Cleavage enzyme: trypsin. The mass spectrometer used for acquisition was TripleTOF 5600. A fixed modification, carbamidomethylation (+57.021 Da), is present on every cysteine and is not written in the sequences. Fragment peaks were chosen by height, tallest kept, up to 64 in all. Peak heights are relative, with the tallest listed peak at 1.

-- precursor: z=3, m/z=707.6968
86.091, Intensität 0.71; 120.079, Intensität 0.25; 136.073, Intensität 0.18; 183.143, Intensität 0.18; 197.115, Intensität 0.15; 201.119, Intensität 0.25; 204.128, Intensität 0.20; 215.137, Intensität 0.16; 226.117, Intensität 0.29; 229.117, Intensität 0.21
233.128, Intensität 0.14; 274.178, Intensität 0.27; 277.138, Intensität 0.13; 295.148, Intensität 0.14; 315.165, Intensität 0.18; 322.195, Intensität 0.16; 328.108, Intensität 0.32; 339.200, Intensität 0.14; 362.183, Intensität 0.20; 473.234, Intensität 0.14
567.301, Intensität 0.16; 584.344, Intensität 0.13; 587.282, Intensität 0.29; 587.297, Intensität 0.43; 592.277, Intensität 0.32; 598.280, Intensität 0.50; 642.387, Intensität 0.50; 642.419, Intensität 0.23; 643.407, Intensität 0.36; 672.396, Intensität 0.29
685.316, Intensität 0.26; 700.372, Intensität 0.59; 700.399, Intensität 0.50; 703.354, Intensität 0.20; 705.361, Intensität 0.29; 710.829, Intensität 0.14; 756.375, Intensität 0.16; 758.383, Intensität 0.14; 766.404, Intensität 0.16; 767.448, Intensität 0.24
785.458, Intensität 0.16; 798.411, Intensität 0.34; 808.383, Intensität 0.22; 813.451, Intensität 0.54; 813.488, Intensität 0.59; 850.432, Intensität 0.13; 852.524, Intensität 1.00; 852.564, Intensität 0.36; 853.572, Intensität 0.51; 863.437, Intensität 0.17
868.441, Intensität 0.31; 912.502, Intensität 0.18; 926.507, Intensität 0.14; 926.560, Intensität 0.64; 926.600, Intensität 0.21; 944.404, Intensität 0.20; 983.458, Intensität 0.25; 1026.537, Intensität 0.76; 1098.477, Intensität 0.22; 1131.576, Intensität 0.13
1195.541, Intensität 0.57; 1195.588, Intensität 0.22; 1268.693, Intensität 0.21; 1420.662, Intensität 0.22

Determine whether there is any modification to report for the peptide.
Modified: yes (cyclisation to pyroglutamate on the N-terminus).

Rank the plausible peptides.
(-17.03)-QLHPQLLLPDDYLDCLGK, probability 0.99

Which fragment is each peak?
592.28: y5
705.36: y6
983.46: y8
1098.48: y9
1195.54: y10
598.28: y10^2
362.18: b3
587.30: b5
700.37: b6
813.45: b7
926.56: b8
136.07: imm(Y)